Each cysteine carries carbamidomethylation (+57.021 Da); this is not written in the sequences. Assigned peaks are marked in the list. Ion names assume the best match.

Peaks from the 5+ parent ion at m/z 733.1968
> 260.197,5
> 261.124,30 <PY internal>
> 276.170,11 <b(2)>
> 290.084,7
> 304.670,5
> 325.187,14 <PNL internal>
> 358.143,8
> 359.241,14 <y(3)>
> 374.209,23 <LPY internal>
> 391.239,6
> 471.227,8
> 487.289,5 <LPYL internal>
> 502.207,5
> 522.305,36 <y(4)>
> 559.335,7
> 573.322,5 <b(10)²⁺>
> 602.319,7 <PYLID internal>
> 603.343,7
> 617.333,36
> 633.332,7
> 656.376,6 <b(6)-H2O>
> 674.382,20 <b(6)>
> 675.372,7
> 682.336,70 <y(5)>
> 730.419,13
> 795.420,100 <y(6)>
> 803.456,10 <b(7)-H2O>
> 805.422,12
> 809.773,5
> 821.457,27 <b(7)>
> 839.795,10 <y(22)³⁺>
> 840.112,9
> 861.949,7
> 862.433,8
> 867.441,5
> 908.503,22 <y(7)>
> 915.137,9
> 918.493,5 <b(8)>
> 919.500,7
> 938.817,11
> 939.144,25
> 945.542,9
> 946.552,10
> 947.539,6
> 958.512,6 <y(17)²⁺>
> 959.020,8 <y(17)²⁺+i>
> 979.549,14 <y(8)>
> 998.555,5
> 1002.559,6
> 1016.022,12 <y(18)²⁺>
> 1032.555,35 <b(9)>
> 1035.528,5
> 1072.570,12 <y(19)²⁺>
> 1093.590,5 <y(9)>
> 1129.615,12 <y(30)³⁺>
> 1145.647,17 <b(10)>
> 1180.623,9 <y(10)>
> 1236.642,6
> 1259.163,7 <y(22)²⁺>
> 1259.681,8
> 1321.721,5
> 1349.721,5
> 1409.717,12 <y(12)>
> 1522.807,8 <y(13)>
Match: FKLGLDFPNLPYLIDGAHKITQSNAILCYIAR
Est. probability: 99%
PTMs: only the fixed ones | Calculated monoisotopic mass: 3660.9490 Da | Error: -0.4 ppm | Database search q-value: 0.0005 | Precursor neutral mass: 3660.948 Da

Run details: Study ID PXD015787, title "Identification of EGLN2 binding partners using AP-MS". Material from Homo sapiens was analysed. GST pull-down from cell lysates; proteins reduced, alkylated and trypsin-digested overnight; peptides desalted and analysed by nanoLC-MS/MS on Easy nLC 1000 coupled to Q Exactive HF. Conditions of this sample: material: cell lysate GST pull-down; extract: GST affinity purification, tryptic peptides. Cleavage enzyme: trypsin. Fragmentation method: HCD.